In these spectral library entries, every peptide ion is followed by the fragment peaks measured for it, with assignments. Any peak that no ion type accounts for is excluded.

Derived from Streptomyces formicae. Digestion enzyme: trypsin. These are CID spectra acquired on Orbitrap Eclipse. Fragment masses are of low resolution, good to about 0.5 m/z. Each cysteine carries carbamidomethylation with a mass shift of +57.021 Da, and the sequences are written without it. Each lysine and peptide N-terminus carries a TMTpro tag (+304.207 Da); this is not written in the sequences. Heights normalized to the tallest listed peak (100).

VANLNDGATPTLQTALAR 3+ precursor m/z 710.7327
* 359.2/11 y(3)
* 485.7/67 y(9)++
* 530.2/57 b(8)++
* 536.3/30 y(10)++
* 580.8/96 b(9)++
* 620.3/12 b(10)-H2O++
* 657.7/10 y(13)++
* 680.0/11 b(11)++
* 702.4/25 b(4)
* 931.5/20 b(6)
* 943.5/27 b(16)++
* 970.5/100 y(9)
* 988.5/13 b(7)
* 1059.6/18 b(8)
* 1060.6/10 b(8) M+1
* 1071.5/17 y(10)
* 1160.6/32 b(9)
Reliability: secure

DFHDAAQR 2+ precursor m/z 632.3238
* 420.2/30 b(1)
* 445.3/100 y(4)
* 446.3/3 y(4) M+1
* 560.2/8 y(5)
* 567.3/5 b(2)
* 623.3/25 precursor-H2O++
* 697.4/3 y(6)
* 704.4/4 b(3)
* 819.4/92 b(4)
* 820.3/7 b(4) M+1
* 844.4/38 y(7)
* 845.3/6 y(7) M+1
* 890.4/3 b(5)
* 961.4/6 b(6)
* 1089.5/11 b(7)
Reliability: secure

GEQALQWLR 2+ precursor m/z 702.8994
* 288.0/15 y(2)
* 457.2/15 y(3)-NH3
* 474.4/12 y(3)
* 491.2/35 b(2)
* 585.3/11 y(4)-NH3
* 619.4/21 b(3)
* 690.2/29 b(4)
* 693.9/66 precursor-H2O++
* 803.5/56 b(5)
* 914.5/51 y(7)
* 915.5/15 y(7) M+1
* 931.5/100 b(6)
* 1100.5/19 b(7)-NH3
* 1117.5/47 b(7)
* 1230.7/35 b(8)
Reliability: secure

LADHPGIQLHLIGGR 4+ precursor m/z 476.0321
* 289.2/12 y(3)
* 371.2/31 b(4)++
* 385.2/2 y(4)-NH3
* 387.7/100 y(11)+++
* 402.3/31 y(4)
* 403.3/5 y(4) M+1
* 433.3/14 y(12)+++
* 448.3/16 b(6)++
* 463.0/34 b(10)+++
* 504.8/3 b(7)++
* 515.3/27 y(5)
* 516.3/5 y(5) M+1
* 532.4/11 y(10)++
* 568.8/9 b(8)++
* 580.8/89 y(11)++
* 604.3/36 b(3)
* 605.4/6 b(3) M+1
* 625.6/31 b(9)++
* 652.4/6 y(6)
* 693.9/10 b(10)++
* 723.4/10 b(4)-H2O
* 741.4/16 b(4)
Reliability: secure